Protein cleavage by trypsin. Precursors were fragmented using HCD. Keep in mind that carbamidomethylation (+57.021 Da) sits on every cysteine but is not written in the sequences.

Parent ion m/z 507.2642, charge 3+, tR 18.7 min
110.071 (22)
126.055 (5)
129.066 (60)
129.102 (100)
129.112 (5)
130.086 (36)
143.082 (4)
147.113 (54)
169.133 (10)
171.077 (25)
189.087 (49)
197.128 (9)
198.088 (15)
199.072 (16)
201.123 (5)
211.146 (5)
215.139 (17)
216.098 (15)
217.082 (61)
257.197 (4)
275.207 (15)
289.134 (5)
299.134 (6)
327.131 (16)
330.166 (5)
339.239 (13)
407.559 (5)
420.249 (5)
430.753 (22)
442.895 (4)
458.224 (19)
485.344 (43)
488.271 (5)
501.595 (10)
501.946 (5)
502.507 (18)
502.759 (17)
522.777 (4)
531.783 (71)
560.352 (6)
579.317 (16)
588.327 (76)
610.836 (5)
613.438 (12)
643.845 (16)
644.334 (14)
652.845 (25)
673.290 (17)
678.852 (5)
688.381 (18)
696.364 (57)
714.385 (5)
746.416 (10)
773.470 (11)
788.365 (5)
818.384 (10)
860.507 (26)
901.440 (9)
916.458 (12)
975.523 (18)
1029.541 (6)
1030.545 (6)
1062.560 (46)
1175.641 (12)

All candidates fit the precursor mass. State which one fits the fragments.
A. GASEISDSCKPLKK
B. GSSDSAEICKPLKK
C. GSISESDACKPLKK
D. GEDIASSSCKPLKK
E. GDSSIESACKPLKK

A
Matching b and y ions: 18 for A, 5 for B, 5 for C, 7 for D and 5 for E.

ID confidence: confident, 99%
Assignments: 129.066 [b(2)+], 129.102 [y(1)-H2O+], 130.086 [y(1)-NH3+], 147.113 [y(1)+], 189.087 [internal SE-CO], 198.088 [b(3)-H2O+], 199.072 [internal SE-H2O], 201.123 [internal IS], 211.146 [internal PL], 216.098 [b(3)+], 217.082 [internal SE], 257.197 [y(2)-H2O+], 275.207 [y(2)+], 289.134 [internal CK], 327.131 [b(4)-H2O+], 330.166 [internal SEI], 339.239 [internal KPL], 430.753 [y(7)++], 458.224 [b(5)+], 485.344 [y(4)+], 488.271 [y(8)++], 501.595 [p-NH3+++], 522.777 [y(9)-H2O++], 531.783 [y(9)++], 579.317 [y(10)-H2O++], 588.327 [y(10)++], 613.438 [y(5)+], 643.845 [y(11)-H2O++], 644.334 [y(11)-NH3++], 652.845 [y(11)++], 696.364 [y(12)++], 773.470 [y(6)+], 860.507 [y(7)+], 975.523 [y(8)+], 1062.560 [y(9)+], 1175.641 [y(10)+]